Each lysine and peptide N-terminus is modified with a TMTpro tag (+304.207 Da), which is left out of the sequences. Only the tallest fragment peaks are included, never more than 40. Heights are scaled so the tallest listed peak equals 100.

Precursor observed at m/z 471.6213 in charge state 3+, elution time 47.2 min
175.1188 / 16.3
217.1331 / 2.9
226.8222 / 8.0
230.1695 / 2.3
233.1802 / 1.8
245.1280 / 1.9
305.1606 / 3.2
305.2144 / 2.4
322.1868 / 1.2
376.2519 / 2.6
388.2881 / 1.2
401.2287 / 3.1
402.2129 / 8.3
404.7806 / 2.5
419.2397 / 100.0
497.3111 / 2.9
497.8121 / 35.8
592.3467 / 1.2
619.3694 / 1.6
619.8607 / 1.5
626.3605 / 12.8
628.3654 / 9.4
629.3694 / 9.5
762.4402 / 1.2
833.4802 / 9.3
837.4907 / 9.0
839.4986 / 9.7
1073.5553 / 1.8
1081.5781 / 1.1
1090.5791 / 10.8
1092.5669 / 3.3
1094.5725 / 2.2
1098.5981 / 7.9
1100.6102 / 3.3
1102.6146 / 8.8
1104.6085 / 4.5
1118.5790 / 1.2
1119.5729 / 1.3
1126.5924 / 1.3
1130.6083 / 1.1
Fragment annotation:
| m/z | ion |
|---|---|
| 175.1188 | y1 |
| 217.1331 | PF-CO internal |
| 245.1280 | PF internal |
| 305.1606 | y2-NH3 |
| 305.2144 | whole tag |
| 322.1868 | y2 |
| 376.2519 | b1 |
| 401.2287 | y3-H2O |
| 402.2129 | y3-NH3 |
| 404.7806 | b2^2 |
| 419.2397 | y3 |
| 497.8121 | b4^2 |
| 619.3694 | KAD internal |
Putative IDs: {"AKADPFR": "99%"}
Mods: only the fixed ones
Error: -0.9 ppm
Matched intensity: 59%
Cleavages seen: 5 of 6
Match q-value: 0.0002
Protein: Uncharacterized protein (Bd2726, Q6MJP4)
Position in protein: 881-887
Protein's organism: Bdellovibrio bacteriovorus
Precursor neutral mass: 1411.842 Da
Stretches of unproven order: A3-D4

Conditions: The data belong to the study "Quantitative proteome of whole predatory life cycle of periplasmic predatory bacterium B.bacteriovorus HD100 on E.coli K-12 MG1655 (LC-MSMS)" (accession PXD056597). In terms of species, the sample is from Bdellovibrio bacteriovorus HD100. The sample: strain: HD100 and K-12 MG1655; material: cell pellet; genotype: wild type; medium: Ca/HEPES buffer. Enzyme: trypsin. Recorded on Orbitrap Fusion Lumos.